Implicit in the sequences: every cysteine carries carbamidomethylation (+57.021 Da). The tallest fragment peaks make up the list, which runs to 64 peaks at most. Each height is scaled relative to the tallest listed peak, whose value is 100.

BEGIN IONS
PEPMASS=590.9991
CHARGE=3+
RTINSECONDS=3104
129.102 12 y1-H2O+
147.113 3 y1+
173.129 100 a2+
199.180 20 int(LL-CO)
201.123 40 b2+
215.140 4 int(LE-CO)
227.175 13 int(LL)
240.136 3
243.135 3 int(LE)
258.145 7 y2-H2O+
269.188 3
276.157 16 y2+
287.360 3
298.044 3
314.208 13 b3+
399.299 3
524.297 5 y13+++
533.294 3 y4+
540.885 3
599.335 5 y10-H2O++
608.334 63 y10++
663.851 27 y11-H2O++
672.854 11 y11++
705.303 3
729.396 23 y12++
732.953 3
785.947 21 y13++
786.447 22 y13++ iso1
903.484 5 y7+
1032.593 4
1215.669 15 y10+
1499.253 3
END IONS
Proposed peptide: SLLLEPSKEQIKEEK
Assignment confidence: 99%
Monoisotopic mass: 1769.9775 Da
Mass error: -1.1 ppm
Cleavages seen: 8 of 14
Protein: Phosphoribosylformylglycinamidine synthase subunit PurL (purL, P12042)
Residues: 2-16
Organism: Bacillus subtilis

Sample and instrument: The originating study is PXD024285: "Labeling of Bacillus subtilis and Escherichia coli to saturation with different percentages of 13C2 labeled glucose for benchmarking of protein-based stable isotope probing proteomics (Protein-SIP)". The study's record names Escherichia coli and Bacillus subtilis subsp. subtilis 6051-HGW. Experimental condition: strain: ATCC 6051; material: cells; medium: Bacillus minimal medium with glucose; treatment: glucose-2-13C labeling; dose: 0% 13C2 glucose (natural abundance). Digestion: trypsin. Precursors were fragmented using HCD; instrument: Q Exactive Plus.